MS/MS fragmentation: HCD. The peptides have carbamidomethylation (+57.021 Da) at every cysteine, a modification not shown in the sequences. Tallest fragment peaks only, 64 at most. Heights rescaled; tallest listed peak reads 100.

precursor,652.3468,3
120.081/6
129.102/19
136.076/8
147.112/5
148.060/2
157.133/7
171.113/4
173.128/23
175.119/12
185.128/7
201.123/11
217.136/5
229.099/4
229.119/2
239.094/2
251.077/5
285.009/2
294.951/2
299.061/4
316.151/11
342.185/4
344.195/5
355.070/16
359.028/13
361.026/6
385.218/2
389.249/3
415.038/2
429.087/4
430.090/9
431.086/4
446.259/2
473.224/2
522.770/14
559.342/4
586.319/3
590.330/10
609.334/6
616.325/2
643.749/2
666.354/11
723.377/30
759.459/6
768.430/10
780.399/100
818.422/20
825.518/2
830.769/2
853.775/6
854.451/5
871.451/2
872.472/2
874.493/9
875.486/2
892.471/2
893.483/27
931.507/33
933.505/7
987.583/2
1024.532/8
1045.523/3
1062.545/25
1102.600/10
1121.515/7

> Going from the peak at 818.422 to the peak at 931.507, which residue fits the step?
The residue mass of leucine or isoleucine (L/I) is 113.084, which matches the gap of 113.085.

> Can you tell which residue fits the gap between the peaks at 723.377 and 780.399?
The gap equals 57.022 and corresponds to glycine (G), which has a residue mass of 57.021.

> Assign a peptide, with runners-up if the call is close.
#1 KSFNLPMLMLGGGGYTIR, 99%

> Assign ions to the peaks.
imm(F) = 120.081; imm(Y) = 136.076; internal LG = 171.113; y1 = 175.119; internal PM = 229.099; internal LPM = 342.185; b6(2+) = 344.195; y3 = 389.249; internal PMLM = 473.224; b9-H2O(2+) = 522.770; b5 = 590.330; y5 = 609.334; y6 = 666.354; y7 = 723.377; y8 = 780.399; b7 = 818.422; y9 = 893.483; b8 = 931.507; y10 = 1024.532; b9-NH3 = 1045.523; b9 = 1062.545